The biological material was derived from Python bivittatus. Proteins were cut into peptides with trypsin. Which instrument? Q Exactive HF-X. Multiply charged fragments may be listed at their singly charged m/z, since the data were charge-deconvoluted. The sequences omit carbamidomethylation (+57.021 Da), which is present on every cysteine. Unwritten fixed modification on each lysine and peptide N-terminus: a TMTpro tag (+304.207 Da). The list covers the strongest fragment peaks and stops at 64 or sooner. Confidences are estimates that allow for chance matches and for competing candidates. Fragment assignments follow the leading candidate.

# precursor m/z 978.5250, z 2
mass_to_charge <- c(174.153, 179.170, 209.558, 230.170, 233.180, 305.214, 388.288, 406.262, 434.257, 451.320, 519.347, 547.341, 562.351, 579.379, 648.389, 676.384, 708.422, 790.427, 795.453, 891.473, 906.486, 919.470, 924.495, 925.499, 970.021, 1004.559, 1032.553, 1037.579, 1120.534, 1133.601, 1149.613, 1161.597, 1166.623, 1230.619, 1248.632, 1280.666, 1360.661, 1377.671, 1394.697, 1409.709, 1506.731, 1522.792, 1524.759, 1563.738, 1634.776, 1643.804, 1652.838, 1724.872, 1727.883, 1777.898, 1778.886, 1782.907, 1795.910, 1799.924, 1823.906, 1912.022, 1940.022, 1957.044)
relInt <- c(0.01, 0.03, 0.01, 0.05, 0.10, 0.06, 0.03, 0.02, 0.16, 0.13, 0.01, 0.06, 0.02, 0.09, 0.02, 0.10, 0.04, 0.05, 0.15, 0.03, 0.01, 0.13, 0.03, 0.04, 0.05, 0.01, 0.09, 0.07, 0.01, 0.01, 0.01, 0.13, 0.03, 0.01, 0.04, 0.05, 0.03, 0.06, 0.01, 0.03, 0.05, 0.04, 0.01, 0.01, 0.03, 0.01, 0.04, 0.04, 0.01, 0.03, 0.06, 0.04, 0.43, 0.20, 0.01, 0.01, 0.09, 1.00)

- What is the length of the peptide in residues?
  11 amino acid residues.

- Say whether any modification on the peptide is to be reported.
  The answer is no.

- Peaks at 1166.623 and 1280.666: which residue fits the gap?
  Here the gap is 114.043, a match for asparagine (N) with its residue mass of 114.043.

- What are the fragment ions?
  {"y1 +K": 451.320, "y2 +Q": 579.379, "y3 +E": 708.422, "y4 +S": 795.453, "y5 +E": 924.495, "y6 +L": 1037.579, "y7 +E": 1166.623, "y8 +N": 1280.666, "y9 +E": 1409.709, "y10 +L": 1522.792, "b1 +E": 434.257, "b2 +L": 547.341, "b3 +E": 676.384, "b4 +N": 790.427, "b5 +E": 919.470, "b6 +L": 1032.553, "b7 +E": 1161.597, "b8 +S": 1248.632, "b9 +E": 1377.671, "y2-17": 562.351, "y5-18": 906.486, "b8-18": 1230.619, "a1": 406.262, "a2": 519.347, "a3": 648.389, "a5": 891.473, "a6": 1004.559, "a7": 1133.601, "precursor-17(2+)": 970.021, "whole tag": 305.214}

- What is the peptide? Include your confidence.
  ELENELESEQK (prob. 99%)

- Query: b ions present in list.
  b1, b2, b3, b4, b5, b6, b7, b8 and b9.

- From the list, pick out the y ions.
  y1, y2, y3, y4, y5, y6, y7, y8, y9 and y10.

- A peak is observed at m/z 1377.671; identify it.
  The identity of the m/z 1377.671 peak is b9: the first 9 residues (ELENELESE), charge 1+.